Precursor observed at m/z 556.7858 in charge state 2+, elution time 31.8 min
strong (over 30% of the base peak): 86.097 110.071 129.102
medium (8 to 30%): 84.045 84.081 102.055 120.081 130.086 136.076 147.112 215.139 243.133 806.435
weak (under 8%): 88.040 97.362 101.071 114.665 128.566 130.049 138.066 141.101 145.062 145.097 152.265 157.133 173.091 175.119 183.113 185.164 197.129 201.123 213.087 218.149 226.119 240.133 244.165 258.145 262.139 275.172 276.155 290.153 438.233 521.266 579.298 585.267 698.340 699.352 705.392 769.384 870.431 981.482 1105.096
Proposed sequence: LETALM(ox)YGAK, high, 99%
Formula: C49H81N11O16S | Theoretical neutral mass: 1111.5583 Da | Matched intensity: 73% | Bonds covered: 7 of 9 | Source protein: Coagulation factor XIII A chain (F13A1, P00488) | Position in protein: 495-504 | Species: Homo sapiens | Neutral mass: 1111.557 Da | Residues the ladder does not order: L1-E2, A4-L5
Fragment ions: 84.045 Imm-E-H2O; 84.081 Imm-K-NH3; 86.097 Imm-L/I; 102.055 Imm-E; 129.102 y(1)-H2O; 130.086 y(1)-NH3; 136.076 Imm-Y; 145.097 int(TA-CO); 147.112 y(1); 173.091 int(TA); 201.123 y(2)-NH3; 215.139 a(2); 218.149 y(2); 243.133 b(2); 258.145 y(3)-NH3; 275.172 y(3); 438.233 y(4); 521.266 y(5)-CH4SO; 585.267 y(5); 705.392 y(7)-CH4SO; 769.384 y(7); 806.435 y(8)-CH4SO; 870.431 y(8)

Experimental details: The sample is from Homo sapiens. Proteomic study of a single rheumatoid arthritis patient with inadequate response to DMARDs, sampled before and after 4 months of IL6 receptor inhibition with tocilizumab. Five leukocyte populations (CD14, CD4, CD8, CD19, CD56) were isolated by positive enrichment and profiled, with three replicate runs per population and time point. Recorded for this sample: clinical group: rheumatoid arthritis; material: CD19+ B cells; treatment: tocilizumab; time: 4 months; method: LC-MS/MS Q Exactive. These are HCD spectra.